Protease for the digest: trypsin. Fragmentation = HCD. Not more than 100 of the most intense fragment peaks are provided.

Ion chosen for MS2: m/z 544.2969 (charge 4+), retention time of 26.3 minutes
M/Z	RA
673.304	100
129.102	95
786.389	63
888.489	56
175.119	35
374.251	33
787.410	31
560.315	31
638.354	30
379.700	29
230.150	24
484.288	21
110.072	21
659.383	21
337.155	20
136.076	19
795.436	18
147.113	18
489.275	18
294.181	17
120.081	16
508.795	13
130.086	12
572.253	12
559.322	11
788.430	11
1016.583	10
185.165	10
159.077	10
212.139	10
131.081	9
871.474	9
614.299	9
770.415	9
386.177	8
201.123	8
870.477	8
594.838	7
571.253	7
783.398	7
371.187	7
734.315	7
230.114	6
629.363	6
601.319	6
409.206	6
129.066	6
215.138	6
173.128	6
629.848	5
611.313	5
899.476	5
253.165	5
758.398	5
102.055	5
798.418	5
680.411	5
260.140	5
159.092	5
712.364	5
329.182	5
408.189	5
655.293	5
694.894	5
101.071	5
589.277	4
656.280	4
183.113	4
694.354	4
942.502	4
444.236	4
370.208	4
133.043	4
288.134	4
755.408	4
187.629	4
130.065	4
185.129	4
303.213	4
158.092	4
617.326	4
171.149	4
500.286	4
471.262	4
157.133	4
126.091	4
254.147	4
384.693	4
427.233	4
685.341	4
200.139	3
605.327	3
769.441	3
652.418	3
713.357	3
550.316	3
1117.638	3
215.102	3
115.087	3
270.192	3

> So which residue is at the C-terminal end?
The residue is arginine (R).

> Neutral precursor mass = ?
The value is 2173.158 Da, the product of (m/z − 1.00728) and 4.

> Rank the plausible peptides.
1. TWRNDLISATKTQVADAKR, probability 0.99

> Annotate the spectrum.
  101.071 imm(Q)
  131.081 SA-CO internal
  158.092 y1-NH3+
  159.077 SA internal
  159.092 imm(W)
  173.128 IS-CO internal
  175.119 y1+
  183.113 IS-H2O internal
  187.629 y3++
  200.139 AK internal
  201.123 IS internal
  212.139 TK-H2O internal
  230.114 TQ internal
  230.150 TK internal
  260.140 a2+
  288.134 b2+
  303.213 y2+
  329.182 TQV internal
  337.155 b5++
  374.251 y3+
  384.693 b6-H2O++
  386.177 RND internal
  444.236 b3+
  471.262 y4-H2O+
  489.275 y4+
  500.286 y9-NH3++
  508.795 y9++
  550.316 y10-H2O++
  559.322 y10++
  560.315 y5+
  572.253 WRND internal
  594.838 y11++
  638.354 y12++
  655.293 b5-H2O+
  656.280 b5-NH3+
  659.383 y6+
  673.304 b5+
  694.894 y13++
  758.398 b13++
  770.415 y7-NH3+
  786.389 b6+
  870.477 y8-H2O+
  871.474 a7+
  888.489 y8+
  899.476 b7+
  1016.583 y9+
  1117.638 y10+

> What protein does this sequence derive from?
Inter-alpha-trypsin inhibitor heavy chain H2 (ITIH2, P19823), residues 357 to 375.